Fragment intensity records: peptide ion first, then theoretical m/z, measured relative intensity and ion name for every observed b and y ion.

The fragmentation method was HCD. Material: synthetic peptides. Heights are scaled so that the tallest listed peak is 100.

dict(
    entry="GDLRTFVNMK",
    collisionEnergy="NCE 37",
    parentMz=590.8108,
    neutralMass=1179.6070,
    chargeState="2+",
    peakList=[(147.1128, 100, "y1"), (278.1533, 41, "y2"), (345.6821, 6, "b6++"), (392.1962, 13, "y3"), (442.2408, 8, "b4"), (504.7866, 47, "y8++"), (543.2885, 5, "b5"), (690.3569, 31, "b6"), (739.3807, 8, "y6"), (789.4254, 39, "b7"), (903.4683, 69, "b8"), (1034.5088, 9, "b9")]
)

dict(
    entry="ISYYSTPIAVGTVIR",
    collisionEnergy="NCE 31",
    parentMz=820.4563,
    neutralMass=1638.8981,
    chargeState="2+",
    peakList=[(175.1190, 5, "y1"), (201.1234, 5, "b2"), (288.2030, 2, "y2"), (364.1867, 8, "b3"), (387.2714, 1, "y3"), (463.2951, 3, "y9++"), (488.3191, 1, "y4"), (513.8190, 1, "y10++"), (527.2500, 2, "b4"), (545.3406, 14, "y5"), (614.2820, 1, "b5"), (644.4090, 7, "y6"), (715.4461, 12, "y7"), (828.5302, 4, "y8"), (925.5829, 100, "y9"), (1026.6306, 18, "y10"), (1113.6626, 36, "y11"), (1276.7260, 13, "y12"), (1439.7893, 3, "y13"), (1526.8213, 2, "y14")]
)

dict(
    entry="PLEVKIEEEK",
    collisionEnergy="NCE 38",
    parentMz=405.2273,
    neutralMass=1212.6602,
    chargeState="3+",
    peakList=[(147.1128, 100, "y1"), (211.1441, 67, "b2"), (276.1554, 42, "y2"), (340.1867, 86, "b3"), (439.2551, 15, "b4"), (534.2406, 50, "y4"), (647.3246, 50, "y5"), (775.4196, 25, "y6")]
)